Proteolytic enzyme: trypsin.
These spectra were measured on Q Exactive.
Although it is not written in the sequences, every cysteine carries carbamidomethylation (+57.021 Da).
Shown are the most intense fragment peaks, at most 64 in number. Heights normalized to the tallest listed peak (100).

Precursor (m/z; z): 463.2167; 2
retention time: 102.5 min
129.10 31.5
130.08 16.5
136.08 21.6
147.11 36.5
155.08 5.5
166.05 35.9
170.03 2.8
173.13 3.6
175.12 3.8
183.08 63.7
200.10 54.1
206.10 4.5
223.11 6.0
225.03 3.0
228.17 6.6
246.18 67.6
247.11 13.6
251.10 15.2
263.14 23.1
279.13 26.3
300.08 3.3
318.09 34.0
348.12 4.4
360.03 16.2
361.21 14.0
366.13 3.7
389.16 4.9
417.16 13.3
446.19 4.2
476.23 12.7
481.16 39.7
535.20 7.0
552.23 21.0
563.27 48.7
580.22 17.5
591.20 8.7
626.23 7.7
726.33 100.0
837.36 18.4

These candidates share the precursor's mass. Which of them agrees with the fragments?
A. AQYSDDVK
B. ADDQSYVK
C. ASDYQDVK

A: AQYSDDVK.

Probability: 99%
Peaks accounted for: 129.10 (y1-H2O), 130.08 (y1-NH3), 136.08 (imm. Y), 147.11 (y1), 183.08 (b2-NH3), 200.10 (b2), 223.11 (internal-YS-CO), 228.17 (y2-H2O), 246.18 (y2), 251.10 (internal-YS), 300.08 (internal-SDD-H2O), 318.09 (internal-SDD), 348.12 (internal-YSD-H2O), 361.21 (y3), 366.13 (internal-YSD), 417.16 (internal-SDDV), 476.23 (y4), 481.16 (internal-YSDD), 563.27 (y5), 726.33 (y6), 837.36 (y7-NH3)